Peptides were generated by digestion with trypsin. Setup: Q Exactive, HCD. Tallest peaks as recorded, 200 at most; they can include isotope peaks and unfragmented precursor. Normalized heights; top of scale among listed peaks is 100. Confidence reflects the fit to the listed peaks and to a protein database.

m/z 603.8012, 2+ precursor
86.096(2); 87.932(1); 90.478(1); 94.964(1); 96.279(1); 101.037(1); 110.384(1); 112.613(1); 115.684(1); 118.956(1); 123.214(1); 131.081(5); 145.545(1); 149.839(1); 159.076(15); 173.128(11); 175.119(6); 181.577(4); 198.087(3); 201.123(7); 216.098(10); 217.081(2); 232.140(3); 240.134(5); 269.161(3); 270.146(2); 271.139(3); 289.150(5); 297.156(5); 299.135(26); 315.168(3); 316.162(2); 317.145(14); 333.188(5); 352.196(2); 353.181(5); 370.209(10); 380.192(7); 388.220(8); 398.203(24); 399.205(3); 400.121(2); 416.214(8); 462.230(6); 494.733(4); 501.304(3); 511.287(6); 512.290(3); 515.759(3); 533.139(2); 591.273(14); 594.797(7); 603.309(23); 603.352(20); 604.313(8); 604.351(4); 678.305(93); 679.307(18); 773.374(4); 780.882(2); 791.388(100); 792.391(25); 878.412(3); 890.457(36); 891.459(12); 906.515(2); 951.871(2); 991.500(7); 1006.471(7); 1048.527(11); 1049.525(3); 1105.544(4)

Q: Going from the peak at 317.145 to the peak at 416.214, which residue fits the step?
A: The step is 99.069; valine (V) has residue mass 99.068 and matches it.

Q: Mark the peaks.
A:
175.119: y1 +R
232.140: y2 +G
333.188: y3 +T
462.230: y4 +E
591.273: y5 +E
678.305: y6 +S
791.388: y7 +I
890.457: y8 +V
1048.527: y10 +AS
1105.544: y11 +G
159.076: b2 +TG
317.145: b4 +AS
416.214: b5 +V
316.162: y3-NH3
773.374: y7-H2O
515.759: y10-H2O²⁺
299.135: b4-H2O
398.203: b5-H2O
511.287: b6-H2O
131.081: a2
289.150: a4
388.220: a5
594.797: p-H2O²⁺
173.128: int IS-CO
198.087: int GAS-H2O
201.123: int IS
216.098: int GAS
217.081: int SE
315.168: int GASV
86.096: imm(L/I)
399.205: b5-H2O isotope
512.290: b6-H2O isotope
679.307: y6 isotope
792.391: y7 isotope
891.459: y8 isotope
1049.525: y10 isotope

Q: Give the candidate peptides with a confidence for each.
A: TGASVISEETGR - 0.99

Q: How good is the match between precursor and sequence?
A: The expected m/z is 603.8017, making the error -0.8 ppm.

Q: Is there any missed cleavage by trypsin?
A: Missed sites: 0.

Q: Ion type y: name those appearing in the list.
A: y1, y2, y3, y4, y5, y6, y7, y8, y10 and y11.

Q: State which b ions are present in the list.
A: b2, b4 and b5.